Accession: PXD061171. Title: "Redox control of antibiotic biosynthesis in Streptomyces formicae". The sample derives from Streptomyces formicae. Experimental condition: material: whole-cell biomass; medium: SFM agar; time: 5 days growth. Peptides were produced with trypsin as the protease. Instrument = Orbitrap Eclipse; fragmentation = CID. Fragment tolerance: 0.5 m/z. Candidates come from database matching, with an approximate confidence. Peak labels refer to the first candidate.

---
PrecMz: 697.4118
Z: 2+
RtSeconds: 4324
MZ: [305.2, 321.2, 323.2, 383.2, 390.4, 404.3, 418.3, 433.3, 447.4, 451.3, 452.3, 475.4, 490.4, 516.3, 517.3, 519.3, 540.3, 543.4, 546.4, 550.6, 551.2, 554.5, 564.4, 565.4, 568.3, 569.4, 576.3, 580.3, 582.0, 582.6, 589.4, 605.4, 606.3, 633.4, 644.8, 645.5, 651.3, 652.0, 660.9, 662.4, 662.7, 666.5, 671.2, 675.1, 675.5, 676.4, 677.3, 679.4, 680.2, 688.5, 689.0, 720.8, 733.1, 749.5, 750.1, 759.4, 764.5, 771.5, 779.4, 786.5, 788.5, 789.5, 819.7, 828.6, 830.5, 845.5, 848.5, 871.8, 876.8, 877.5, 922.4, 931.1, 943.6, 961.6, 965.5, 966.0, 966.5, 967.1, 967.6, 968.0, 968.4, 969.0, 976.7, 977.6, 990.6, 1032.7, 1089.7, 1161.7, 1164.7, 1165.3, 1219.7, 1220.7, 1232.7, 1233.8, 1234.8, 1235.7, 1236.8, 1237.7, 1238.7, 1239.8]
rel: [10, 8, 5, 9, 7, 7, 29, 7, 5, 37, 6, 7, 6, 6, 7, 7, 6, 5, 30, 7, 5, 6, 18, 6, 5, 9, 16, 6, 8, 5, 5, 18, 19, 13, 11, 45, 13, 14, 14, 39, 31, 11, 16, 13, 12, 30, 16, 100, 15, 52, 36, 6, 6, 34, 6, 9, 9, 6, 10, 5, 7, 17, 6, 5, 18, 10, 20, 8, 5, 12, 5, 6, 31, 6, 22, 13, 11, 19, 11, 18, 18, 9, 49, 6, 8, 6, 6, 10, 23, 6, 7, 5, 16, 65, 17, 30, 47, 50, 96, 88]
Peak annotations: 433.3 b2, 546.4 b3, 645.5 b4, 688.5 precursor-H2O^2+, 749.5 y6, 830.5 y7-H2O, 845.5 b6, 848.5 y7, 961.6 y8, 1032.7 y9, 1219.7 b9, 1220.7 b9 isotope
Proposed sequence: (tmtpro)-GALVTVC(cam)LTR
ID confidence: 90%
Mods: a TMTpro tag on the N-terminus and carbamidomethylation on C7 | Elemental formula: C54[13C]7H109N15[15N]2O17S | Mass error: +0.5 ppm | Intensity explained: 14% | Bond coverage: 6 of 9 | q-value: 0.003 | Observed mass: 1392.809 Da | Order not fixed by the main ion series: T5-V6, C7-T9